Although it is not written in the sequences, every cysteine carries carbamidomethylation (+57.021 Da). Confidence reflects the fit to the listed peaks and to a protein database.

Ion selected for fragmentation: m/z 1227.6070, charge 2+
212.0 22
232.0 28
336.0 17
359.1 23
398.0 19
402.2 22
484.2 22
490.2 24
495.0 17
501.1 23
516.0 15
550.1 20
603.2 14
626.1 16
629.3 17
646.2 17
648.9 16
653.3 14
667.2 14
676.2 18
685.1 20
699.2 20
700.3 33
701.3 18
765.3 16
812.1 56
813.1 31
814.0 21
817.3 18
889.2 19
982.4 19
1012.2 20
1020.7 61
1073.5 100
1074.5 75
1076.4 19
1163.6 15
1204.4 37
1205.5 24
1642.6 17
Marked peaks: 232.0: y2, 402.2: y4, 484.2: y5-NH3 or a5, 495.0: b5-NH3, 501.1: y5, 603.2: y11++, 626.1: b6, 629.3: y6, 700.3: y7, 701.3: y7 13C, 812.1: b8, 813.1: b8 13C, 1020.7: y19++, 1073.5: y10, 1074.5: y10 13C, 1204.4: y11, 1205.5: y11 13C, 1642.6: y15
Proposed peptide: IGEDPNGEPNNLMPYIAQVAVGR
Match confidence: very high, 99%
Mods: none
Elemental formula: C106H168N30O35S
Calculated monoisotopic mass: 2453.2009 Da
Mass error: -0.6 ppm
From protein: UDP-glucose 4-epimerase (Gale, Q9W0P5)
Protein's organism: Drosophila melanogaster
Precursor neutral mass: 2453.199 Da

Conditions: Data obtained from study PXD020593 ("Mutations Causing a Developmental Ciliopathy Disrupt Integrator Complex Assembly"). Organisms in this study: Drosophila melanogaster and Homo sapiens. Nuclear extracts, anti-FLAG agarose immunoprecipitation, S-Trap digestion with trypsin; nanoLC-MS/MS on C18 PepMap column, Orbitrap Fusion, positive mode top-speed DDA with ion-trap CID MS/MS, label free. Recorded for this sample: strain: S2. The digesting enzyme was trypsin. MS/MS acquired on Orbitrap Fusion. Low-resolution MS/MS; allow 0.5 m/z on fragment masses.